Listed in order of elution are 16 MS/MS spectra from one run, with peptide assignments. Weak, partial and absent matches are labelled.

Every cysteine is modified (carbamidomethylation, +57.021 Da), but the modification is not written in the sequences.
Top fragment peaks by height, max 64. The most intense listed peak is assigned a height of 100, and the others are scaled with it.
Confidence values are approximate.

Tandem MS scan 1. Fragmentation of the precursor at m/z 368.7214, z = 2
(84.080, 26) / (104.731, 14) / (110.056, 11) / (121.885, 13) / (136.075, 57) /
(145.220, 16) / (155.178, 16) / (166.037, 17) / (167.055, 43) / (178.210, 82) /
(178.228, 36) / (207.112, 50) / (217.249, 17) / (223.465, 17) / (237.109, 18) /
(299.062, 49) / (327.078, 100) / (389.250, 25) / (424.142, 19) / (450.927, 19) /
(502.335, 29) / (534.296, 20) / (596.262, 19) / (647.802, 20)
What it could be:
- FSAGKVK, less likely
Annotated peaks:
mz,ion
84.080,imm. K-NH3
207.112,a2
502.335,y5

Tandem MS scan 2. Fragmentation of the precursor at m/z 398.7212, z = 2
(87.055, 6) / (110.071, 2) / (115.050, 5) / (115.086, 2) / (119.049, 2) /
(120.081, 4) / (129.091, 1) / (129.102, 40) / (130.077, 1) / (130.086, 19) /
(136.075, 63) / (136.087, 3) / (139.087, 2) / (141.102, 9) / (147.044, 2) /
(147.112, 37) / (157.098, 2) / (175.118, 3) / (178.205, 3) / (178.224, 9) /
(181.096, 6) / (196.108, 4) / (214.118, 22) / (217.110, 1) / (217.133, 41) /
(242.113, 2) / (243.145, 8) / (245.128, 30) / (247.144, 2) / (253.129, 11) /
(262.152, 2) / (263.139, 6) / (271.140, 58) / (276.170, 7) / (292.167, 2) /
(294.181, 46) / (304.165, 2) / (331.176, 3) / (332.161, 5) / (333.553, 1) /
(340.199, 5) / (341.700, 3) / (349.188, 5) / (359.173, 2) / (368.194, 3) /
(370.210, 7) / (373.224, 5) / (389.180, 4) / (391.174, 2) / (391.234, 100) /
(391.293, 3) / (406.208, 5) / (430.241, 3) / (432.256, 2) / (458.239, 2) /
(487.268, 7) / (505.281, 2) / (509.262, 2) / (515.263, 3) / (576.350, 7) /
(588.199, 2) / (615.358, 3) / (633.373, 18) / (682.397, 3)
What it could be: none found

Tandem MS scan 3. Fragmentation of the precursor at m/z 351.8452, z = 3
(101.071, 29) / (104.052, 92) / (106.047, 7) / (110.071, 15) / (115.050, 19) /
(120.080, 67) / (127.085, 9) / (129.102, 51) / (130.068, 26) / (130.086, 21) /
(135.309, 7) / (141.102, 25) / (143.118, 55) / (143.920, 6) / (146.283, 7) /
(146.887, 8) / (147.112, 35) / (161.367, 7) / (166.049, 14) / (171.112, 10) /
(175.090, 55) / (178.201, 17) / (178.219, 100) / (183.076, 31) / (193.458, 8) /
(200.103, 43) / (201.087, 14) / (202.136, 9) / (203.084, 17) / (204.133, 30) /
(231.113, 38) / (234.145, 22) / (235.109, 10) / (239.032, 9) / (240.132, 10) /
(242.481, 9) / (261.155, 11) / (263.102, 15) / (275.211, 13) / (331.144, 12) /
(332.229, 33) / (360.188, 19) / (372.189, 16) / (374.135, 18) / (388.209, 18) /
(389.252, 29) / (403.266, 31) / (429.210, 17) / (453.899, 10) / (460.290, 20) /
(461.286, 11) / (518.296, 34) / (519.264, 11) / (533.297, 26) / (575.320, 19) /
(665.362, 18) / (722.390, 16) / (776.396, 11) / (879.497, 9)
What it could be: not identified

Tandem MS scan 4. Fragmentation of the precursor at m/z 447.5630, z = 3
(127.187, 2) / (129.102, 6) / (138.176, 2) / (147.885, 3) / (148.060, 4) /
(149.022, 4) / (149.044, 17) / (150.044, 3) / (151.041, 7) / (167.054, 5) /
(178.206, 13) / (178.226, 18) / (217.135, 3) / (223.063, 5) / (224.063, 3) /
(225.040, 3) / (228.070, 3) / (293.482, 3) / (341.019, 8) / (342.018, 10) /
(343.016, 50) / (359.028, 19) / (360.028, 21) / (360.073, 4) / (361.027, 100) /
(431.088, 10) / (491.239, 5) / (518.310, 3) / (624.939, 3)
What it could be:
- RHQK[GG]GEMVLE, about even
Annotated peaks:
mz,ion
148.060,y1
491.239,b7++

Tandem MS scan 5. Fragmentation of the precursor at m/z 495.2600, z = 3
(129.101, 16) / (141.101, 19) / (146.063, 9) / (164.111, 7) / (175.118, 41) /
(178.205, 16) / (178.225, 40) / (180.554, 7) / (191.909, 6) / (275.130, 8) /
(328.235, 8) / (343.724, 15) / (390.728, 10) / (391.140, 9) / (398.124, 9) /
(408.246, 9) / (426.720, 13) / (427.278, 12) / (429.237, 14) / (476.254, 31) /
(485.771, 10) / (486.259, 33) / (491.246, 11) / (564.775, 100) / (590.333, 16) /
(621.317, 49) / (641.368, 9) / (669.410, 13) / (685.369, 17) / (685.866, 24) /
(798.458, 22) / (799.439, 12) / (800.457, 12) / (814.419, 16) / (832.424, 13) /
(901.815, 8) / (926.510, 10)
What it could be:
- K[GG]IFEYETQRR, highly likely
Bond coverage: 5 of 9; From protein: Emerin (EMD, P50402); Order not shown by the fragments: Y5-R9
Annotated peaks:
mz,ion
175.118,y1
328.235,a2
426.720,y6++
491.246,y7++
564.775,y8++
621.317,y9++

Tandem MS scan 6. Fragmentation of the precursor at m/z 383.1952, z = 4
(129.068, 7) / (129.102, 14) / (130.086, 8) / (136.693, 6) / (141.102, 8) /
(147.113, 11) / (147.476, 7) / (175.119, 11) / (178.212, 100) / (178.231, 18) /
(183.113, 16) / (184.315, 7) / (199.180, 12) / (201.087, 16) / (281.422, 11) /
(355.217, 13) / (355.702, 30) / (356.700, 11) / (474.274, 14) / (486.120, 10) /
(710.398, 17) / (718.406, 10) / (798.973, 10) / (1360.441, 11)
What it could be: no peptide assigned

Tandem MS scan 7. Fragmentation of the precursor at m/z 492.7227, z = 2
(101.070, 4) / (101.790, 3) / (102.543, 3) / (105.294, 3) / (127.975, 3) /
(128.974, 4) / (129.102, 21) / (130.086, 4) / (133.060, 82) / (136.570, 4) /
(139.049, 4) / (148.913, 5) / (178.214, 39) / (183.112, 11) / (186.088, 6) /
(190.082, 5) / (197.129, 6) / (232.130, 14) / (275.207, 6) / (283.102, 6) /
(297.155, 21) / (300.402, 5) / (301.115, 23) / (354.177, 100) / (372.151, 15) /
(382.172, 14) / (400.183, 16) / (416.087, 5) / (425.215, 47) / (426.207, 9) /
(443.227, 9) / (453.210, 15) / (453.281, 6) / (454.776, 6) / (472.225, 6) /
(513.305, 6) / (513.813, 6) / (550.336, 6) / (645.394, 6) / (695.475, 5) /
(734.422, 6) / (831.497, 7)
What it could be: unknown
Several fragments fit a peptide of similar m/z: KNPLPPSVGVVDKK (3+, m/z 493.30): y2 275.207, b4 453.281, b5 550.336, y6 645.394, b7 734.422, y8 831.497

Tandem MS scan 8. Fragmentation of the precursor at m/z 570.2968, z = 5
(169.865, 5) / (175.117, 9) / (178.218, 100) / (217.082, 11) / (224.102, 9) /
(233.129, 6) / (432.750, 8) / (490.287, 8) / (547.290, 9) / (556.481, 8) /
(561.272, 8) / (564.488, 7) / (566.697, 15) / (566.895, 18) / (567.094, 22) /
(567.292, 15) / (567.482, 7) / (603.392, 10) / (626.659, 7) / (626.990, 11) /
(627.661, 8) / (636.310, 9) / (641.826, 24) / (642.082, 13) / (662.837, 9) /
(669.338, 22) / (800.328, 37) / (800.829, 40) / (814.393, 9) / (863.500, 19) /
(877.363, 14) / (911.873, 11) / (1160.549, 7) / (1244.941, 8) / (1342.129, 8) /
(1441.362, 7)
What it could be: no reliable match

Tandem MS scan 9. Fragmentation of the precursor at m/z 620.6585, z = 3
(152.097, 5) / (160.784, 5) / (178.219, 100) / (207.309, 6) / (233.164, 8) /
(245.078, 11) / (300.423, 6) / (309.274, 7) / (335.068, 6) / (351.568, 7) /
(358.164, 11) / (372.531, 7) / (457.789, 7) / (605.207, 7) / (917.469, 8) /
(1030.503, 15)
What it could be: unknown

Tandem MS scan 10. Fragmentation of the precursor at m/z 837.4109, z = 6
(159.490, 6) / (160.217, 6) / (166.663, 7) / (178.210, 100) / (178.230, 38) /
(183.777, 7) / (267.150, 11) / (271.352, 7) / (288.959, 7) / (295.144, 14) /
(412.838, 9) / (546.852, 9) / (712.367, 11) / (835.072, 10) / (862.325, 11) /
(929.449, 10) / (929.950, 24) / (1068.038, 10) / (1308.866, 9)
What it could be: unassigned

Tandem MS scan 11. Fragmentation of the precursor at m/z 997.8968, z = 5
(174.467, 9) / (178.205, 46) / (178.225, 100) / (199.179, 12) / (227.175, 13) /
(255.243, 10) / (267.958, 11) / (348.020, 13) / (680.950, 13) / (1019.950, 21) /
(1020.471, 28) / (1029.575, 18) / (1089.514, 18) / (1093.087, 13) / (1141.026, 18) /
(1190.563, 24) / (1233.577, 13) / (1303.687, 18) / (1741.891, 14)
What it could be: unassigned

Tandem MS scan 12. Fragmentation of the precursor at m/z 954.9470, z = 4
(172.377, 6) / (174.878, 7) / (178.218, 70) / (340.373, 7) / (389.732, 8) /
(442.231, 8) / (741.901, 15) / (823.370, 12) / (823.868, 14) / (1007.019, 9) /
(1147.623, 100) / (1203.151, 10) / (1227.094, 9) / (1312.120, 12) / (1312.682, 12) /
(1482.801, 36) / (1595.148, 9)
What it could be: no confident match

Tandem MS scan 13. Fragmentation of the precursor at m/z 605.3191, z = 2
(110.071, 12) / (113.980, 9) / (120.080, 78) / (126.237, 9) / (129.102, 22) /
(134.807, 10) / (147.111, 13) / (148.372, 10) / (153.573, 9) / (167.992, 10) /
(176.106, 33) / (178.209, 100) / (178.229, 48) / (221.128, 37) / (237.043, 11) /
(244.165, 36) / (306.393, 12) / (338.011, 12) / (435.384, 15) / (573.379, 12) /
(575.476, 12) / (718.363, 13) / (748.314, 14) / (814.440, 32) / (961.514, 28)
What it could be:
- FTFGLDWVPK, highly likely
Bond coverage: 4 of 9; Order not shown by the fragments: F1-T2, G4-V8
Annotated peaks:
mz,ion
120.080,imm. F
129.102,y1-H2O
147.111,y1
221.128,a2
244.165,y2
814.440,y7
961.514,y8

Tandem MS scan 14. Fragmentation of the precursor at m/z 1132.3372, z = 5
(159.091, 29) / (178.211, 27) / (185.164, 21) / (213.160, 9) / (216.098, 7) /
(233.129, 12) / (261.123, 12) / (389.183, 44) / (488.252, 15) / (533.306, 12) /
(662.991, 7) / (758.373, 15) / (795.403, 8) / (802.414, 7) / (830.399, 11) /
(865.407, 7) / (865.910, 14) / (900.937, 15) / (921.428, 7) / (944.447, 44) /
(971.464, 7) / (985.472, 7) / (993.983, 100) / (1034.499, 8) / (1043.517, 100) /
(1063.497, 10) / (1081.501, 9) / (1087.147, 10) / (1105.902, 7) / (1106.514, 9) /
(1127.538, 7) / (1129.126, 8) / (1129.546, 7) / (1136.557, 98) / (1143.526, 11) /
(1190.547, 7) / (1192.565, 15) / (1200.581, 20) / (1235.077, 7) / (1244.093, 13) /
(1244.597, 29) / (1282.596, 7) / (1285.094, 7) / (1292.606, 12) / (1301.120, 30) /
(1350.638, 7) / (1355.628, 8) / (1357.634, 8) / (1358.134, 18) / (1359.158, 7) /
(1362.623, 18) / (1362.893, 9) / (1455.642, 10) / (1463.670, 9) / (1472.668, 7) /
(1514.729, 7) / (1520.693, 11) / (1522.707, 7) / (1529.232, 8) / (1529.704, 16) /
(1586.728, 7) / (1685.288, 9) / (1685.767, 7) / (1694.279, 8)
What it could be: not identified

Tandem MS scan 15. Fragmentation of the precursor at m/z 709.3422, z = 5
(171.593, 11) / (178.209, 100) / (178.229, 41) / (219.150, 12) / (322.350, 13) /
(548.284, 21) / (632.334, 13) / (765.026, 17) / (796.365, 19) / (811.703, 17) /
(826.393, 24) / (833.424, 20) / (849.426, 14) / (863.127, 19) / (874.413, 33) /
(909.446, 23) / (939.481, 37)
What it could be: not identified

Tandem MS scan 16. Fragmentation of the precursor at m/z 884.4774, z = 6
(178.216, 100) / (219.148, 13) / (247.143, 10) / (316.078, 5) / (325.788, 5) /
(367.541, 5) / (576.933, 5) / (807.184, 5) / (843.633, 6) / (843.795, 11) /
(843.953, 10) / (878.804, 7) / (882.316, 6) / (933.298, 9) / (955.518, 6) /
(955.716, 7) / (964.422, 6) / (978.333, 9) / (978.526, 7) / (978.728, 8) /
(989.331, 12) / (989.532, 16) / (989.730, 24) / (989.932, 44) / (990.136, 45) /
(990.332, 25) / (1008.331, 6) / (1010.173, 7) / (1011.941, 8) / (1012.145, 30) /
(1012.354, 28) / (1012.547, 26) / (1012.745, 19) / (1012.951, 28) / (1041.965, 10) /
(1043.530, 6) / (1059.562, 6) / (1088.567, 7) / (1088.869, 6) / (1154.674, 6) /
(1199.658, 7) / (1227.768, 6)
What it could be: unidentified

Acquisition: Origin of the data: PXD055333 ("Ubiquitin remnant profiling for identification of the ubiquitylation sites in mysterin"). The analysed material came from Homo sapiens. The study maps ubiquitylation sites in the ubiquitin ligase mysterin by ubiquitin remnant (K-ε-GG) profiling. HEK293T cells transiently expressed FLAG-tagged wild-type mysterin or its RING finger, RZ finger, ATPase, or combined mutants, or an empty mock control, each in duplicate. Sample conditions: strain: HEK293T; material: cells; genotype: mysterin RING finger and RZ finger mutant (H4014N/H4509A) overexpression; extract: K-ε-GG ubiquitin remnant peptide enrichment. Protein cleavage by trypsin. For these measurements the instrument was Orbitrap Fusion Lumos and fragmentation was done by HCD.